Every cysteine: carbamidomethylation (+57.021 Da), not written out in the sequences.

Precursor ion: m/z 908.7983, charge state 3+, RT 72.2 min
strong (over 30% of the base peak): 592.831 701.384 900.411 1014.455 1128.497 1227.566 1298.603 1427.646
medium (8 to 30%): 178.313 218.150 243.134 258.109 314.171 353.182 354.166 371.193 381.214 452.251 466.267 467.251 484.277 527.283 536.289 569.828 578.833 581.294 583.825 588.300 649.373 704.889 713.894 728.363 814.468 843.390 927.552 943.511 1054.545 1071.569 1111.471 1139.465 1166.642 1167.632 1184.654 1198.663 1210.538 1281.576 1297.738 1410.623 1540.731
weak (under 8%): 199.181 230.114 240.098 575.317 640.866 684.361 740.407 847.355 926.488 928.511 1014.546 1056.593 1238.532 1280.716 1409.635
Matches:
1. QEIIKTTEQLIEAVNNGDFEAYAK, probability 99%
Chemical formula: C120H190N30O42
Share of listed intensity explained: 85%
Bonds covered: 19 of 23
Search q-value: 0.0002
Peak identities: [(218.150, "y2"), (230.114, "a2"), (240.098, "b2-18"), (243.134, "int(EI)"), (258.109, "b2"), (314.171, "int(IEA)"), (353.182, "b3-18"), (354.166, "b3-17"), (371.193, "b3"), (381.214, "y3"), (452.251, "y4"), (466.267, "b4-18"), (467.251, "b4-17"), (484.277, "b4"), (527.283, "b9-18(2+)"), (536.289, "b9(2+)"), (581.294, "y5"), (583.825, "b10-18(2+)"), (592.831, "b10(2+)"), (640.866, "b11-17(2+)"), (649.373, "b11(2+)"), (704.889, "b12-18(2+)"), (713.894, "b12(2+)"), (728.363, "y6"), (740.407, "b13-18(2+)"), (814.468, "b7"), (843.390, "y7"), (900.411, "y8"), (926.488, "b8-17"), (943.511, "b8"), (1014.455, "y9"), (1054.545, "b9-17"), (1071.569, "b9"), (1111.471, "y10-17"), (1128.497, "y10"), (1166.642, "b10-18"), (1167.632, "b10-17"), (1184.654, "b10"), (1210.538, "y11-17"), (1227.566, "y11"), (1280.716, "b11-17"), (1281.576, "y12-17"), (1297.738, "b11"), (1298.603, "y12"), (1409.635, "y13-18"), (1410.623, "y13-17"), (1427.646, "y13"), (1540.731, "y14")]

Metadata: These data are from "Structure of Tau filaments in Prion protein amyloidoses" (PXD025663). The sample derives from Homo sapiens. Sarkosyl-insoluble Tau from frontal cortex grey matter; urea denaturation, TCEP/chloroacetamide, trypsin/Lys-C digestion, Sep-Pak cleanup; 90 min nanoLC on 25 cm EasySpray C18, Orbitrap Fusion Lumos DDA with CID or EThcD/HCD decision tree. Experimental condition: material: frontal cortex; clinical group: Alzheimer disease; extract: sarkosyl-insoluble Tau fraction. Proteins were digested with trypsin. Mass spectrometer: Orbitrap Fusion Lumos. Fragmentation method: HCD.